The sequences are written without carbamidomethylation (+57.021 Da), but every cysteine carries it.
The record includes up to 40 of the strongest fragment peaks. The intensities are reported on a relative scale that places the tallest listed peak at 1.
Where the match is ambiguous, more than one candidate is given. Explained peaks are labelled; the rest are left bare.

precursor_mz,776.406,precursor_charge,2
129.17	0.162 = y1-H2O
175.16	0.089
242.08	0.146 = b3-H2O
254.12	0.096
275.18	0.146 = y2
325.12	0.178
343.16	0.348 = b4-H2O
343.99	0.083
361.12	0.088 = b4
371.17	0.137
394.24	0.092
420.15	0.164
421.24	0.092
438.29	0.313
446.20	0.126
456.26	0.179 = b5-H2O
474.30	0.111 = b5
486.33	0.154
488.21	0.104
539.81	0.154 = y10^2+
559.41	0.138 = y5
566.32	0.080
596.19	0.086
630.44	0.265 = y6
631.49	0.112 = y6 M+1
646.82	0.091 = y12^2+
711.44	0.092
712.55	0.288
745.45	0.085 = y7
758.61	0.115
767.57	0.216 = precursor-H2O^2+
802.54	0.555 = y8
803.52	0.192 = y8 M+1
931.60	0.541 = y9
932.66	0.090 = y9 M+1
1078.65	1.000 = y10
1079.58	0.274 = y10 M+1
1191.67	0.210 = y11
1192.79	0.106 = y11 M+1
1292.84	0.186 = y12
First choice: GTTTLFEGDAANVKK 0.99
Modified residues: none; Calculated monoisotopic mass: 1550.7940 Da; Backbone bonds with an ion: 9 of 14; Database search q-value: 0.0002; From protein: Large ribosomal subunit protein bL35 (rpmI, A9W370); Location: 46-60; Organism: Methylorubrum extorquens; Precursor neutral mass: 1550.797 Da; Residues whose order the peaks leave open: G1-T3, A11-V13

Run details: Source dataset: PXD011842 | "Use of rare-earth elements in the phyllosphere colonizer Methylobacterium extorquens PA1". Species sampled: Methylorubrum extorquens PA1. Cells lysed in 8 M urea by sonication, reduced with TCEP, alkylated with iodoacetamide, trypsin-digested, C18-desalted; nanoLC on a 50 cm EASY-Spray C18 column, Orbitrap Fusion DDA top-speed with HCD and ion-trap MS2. The sample: strain: PA1; material: bacterial cells. Protease used: trypsin. The instrument in this experiment was Orbitrap Fusion; ions were fragmented by HCD. The fragment scans are low resolution (about ±0.5 m/z).